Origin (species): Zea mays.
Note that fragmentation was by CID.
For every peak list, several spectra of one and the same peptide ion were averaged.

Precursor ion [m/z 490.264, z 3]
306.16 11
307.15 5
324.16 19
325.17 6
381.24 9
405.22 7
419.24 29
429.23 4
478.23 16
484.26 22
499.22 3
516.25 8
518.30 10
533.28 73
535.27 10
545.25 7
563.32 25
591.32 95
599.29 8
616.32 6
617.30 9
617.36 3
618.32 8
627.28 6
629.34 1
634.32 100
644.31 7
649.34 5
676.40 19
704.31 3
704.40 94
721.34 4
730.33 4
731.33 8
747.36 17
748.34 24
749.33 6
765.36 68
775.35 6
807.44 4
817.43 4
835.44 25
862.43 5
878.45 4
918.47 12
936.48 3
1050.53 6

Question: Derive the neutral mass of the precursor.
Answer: Applying (m/z − 1.00728) × 3 yields 1467.770 Da.

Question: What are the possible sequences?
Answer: SVHPGLIMTNLMR [99%]

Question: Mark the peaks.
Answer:
- 306.16: y(2)
- 324.16: b(3)
- 325.17: b(3) iso1
- 381.24: internal-PGLI
- 405.22: internal-HPGL
- 419.24: y(3)
- 478.23: b(5)
- 484.26: precursor-H2O(3+)
- 516.25: y(4)-NH3
- 533.28: y(4)
- 563.32: a(6)
- 591.32: b(6)
- 616.32: y(5)-H2O
- 617.30: y(5)-NH3
- 634.32: y(5)
- 676.40: a(7)
- 704.40: b(7)
- 747.36: y(6)-H2O
- 748.34: y(6)-NH3
- 765.36: y(6)
- 807.44: a(8)
- 817.43: b(8)-H2O
- 835.44: b(8)
- 878.45: y(7)
- 918.47: b(9)-H2O
- 936.48: b(9)
- 1050.53: b(10)